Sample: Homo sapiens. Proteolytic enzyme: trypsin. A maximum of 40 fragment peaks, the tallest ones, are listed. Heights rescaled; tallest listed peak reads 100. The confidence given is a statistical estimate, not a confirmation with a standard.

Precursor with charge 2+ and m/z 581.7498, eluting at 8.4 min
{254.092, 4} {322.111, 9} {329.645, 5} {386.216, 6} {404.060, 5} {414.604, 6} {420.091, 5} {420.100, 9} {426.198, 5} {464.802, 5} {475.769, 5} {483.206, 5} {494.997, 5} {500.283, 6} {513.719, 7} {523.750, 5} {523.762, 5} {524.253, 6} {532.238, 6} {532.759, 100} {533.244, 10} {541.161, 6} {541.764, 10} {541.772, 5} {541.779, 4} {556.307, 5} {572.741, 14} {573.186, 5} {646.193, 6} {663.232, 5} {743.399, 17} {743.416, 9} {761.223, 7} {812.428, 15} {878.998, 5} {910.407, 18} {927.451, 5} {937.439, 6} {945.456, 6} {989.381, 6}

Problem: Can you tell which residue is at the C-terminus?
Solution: The residue is arginine (R).

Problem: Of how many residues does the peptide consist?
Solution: It contains 9 residues.

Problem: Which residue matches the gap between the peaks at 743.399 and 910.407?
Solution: The peaks are 167.008 apart, matching serine (S) with phosphorylation with residue mass 166.998.

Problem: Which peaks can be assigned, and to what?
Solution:
y6	743.399
y7 +S(ph)	910.407
b3 +HDS(ph)	420.091
b5 +PE	646.193
b6 +D	761.223
y4-NH3	500.283
y7-H3PO4	812.428
y8-H3PO4	927.451
b3-H3PO4	322.111
b6-H3PO4	663.232
precursor-H3PO4++	532.759
precursor-H2O++	572.741

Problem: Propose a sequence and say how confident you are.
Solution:
1) HDS(ph)PEDVKR, secure, 99%

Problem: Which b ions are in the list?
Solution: b3, b5 and b6.